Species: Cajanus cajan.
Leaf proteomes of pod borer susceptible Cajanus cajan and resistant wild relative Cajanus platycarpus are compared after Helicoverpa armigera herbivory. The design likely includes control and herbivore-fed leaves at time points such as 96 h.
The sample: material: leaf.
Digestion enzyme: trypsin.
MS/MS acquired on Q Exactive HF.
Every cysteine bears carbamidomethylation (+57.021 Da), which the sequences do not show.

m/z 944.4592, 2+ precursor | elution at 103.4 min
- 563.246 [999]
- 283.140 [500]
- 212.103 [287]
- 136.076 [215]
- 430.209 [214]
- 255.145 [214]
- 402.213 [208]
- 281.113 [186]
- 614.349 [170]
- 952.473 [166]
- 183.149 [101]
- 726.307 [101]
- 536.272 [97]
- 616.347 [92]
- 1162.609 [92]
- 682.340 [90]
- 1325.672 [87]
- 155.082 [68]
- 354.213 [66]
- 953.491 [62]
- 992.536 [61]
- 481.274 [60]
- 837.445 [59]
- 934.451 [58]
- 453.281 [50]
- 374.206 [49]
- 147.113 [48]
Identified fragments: immonium Y = 136.08 | internal GP = 155.08 | internal GGP = 212.10 | y2 = 281.11 | internal PGGA = 283.14 | internal PIY = 374.21 | internal PGGAF = 430.21 | a6 = 453.28 | b6 = 481.27 | y6 = 563.25 | y7 = 726.31 | b10 = 837.45 | b11 = 952.47 | b13 = 1162.61 | b14 = 1325.67
Ranking:
  VGGGPLGEGLDPIYPGGAFD [0.90]
Modifications: none
Calculated monoisotopic mass: 1886.9050 Da
Matched intensity: 71%
Cleavages seen: 6 of 19
From protein: Chlorophyll a-b binding protein, chloroplastic (KK1_041897, A0A151R327)
Protein positions: 176-195
Organism: Cajanus cajan
Specificity: one end was not made by the enzyme
Order not shown by the fragments: V1-L6, G7-L10, P12-I13, P15-A18, F19-D20